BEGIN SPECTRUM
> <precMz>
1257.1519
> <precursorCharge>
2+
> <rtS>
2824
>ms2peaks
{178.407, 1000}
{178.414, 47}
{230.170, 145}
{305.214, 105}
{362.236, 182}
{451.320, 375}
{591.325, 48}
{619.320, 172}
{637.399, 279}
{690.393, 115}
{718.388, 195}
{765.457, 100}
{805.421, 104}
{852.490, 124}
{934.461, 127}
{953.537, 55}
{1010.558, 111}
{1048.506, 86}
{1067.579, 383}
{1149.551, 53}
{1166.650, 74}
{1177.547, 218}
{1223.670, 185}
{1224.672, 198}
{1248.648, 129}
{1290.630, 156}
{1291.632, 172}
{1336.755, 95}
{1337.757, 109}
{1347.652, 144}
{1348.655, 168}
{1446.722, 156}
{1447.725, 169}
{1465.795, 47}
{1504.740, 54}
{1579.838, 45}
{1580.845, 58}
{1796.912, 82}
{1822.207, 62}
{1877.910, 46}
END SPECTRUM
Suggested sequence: [TMTpro]-GPC[Carbamidomethyl]VSENELGVGGTSQWK[TMTpro] (very strong)
PTMs: a TMTpro tag on the N-terminus, carbamidomethylation on C3 and a TMTpro tag on K18; Formula: C96[13C]14H175N25[15N]4O35S; Calculated mass: 2512.2877 Da; Mass error: +0.6 ppm; Explained intensity: 77%; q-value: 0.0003; Protein: Protein transport protein Sec23B (SEC23B, Q15437); Residues: 432-449; Species: Homo sapiens; Residues whose order the peaks leave open: P2-C3
Fragment ions: cleaved tag (305.214), b1+ (362.236), y1+ (451.320), a3+ (591.325), b3+ (619.320), y2+ (637.399), a4+ (690.393), b4+ (718.388), y3+ (765.457), b5+ (805.421), y4+ (852.490), b6+ (934.461), y5+ (953.537), y6+ (1010.558), b7+ (1048.506), y7+ (1067.579), a8+ (1149.551), y8+ (1166.650), b8+ (1177.547), y9+ (1223.670), y9+ M+1 (1224.672), p-NH3++ (1248.648), b9+ (1290.630), b9+ M+1 (1291.632), y10+ (1336.755), y10+ M+1 (1337.757), b10+ (1347.652), b10+ M+1 (1348.655), b11+ (1446.722), b11+ M+1 (1447.725), y11+ (1465.795), y12+ (1579.838), y12+ M+1 (1580.845)

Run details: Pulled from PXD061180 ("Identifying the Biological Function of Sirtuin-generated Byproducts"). The analysed material came from Homo sapiens. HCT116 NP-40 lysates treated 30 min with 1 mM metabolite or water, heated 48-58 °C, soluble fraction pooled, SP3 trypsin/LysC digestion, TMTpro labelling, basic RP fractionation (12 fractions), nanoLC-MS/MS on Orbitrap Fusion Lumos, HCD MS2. The sample: strain: HCT116; material: cell lysate; extract: soluble fraction after 48-58 °C heat gradient; multiplexed treatments: water control, O-acetyl-ADP-ribose, ADP-ribose, nicotinamide, NAD, AMP (1 mM each). Proteins were cut into peptides with trypsin. Note that the data were acquired on Orbitrap Fusion Lumos with HCD fragmentation.